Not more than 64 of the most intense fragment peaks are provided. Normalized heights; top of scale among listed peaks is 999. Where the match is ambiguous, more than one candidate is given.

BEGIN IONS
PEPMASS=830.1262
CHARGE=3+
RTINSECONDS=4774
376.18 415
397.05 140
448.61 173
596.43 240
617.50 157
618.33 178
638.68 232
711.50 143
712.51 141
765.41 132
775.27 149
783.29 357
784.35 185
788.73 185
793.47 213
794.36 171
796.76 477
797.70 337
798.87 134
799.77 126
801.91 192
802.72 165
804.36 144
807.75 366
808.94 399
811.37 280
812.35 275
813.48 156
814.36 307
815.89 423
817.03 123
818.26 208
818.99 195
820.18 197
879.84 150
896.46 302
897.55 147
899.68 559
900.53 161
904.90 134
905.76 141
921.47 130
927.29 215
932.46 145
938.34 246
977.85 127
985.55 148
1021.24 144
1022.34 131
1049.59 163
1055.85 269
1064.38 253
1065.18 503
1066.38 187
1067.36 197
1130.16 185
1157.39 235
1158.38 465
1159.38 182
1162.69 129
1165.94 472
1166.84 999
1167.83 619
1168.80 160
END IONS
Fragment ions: 617.50 = y8 2+, 618.33 = b4-H2O or y14 3+, 711.50 = y10 2+ or b12-H2O 2+, 765.41 = b5-H2O, 783.29 = b5, 796.76 = y12 2+, 896.46 = b6, 897.55 = b6 M+1, 905.76 = b15 2+, 921.47 = y5, 927.29 = y14 2+, 977.85 = y15 2+, 1021.24 = y16 2+, 1049.59 = y6, 1067.36 = b8, 1162.69 = y7
Interpretation: [+229.1629]-MSSTFIGNSTAIQELFK[+229.1629]R (80%); [+229.1629]-M[+15.9949]ASTFIGNSTAIQELFK[+229.1629]R (10%); [+229.1629]-M[+15.9949]SATFIGNSTAIQELFK[+229.1629]R (10%)
The fragments do not clearly separate these candidates.

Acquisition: The sample material stems from Mus musculus. Proteolysis was carried out with trypsin. Ion dissociation was performed by CID. Fragment m/z values are accurate only to about 0.5.